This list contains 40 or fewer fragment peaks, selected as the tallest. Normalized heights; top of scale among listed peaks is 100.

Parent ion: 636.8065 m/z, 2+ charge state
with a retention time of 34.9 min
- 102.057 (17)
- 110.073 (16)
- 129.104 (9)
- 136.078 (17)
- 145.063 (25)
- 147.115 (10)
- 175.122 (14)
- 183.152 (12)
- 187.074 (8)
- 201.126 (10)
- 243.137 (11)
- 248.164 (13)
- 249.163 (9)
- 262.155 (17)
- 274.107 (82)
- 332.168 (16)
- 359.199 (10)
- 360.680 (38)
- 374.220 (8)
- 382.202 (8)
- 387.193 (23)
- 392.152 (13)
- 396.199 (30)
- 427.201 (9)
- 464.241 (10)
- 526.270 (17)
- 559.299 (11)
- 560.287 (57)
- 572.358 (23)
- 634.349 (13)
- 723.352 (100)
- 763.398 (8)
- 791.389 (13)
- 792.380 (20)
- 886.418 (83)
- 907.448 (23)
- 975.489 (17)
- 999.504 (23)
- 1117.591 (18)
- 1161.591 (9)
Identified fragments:
mz,ion
175.122,y1
374.220,y3
560.287,y5
723.352,y6
886.418,y7
999.504,y8
145.063,b2
274.107,b3
387.193,b4
359.199,a4
187.074,int GE
243.137,int EL
102.057,Imm-E
136.078,Imm-Y
Proposed peptides:
- SGELYYGEQAR - 99%
Modifications: none | Formula: C55H81N15O20 | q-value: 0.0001 | Precursor neutral mass: 1271.598 Da

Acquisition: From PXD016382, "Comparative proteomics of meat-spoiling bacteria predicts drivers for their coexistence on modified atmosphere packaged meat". Recorded for this sample: material: bacterial cells; medium: meat simulation medium; time: exponential growth phase. Proteolytic enzyme: trypsin. The mass spectrometer used was Q Exactive HF-X, with HCD as the fragmentation method.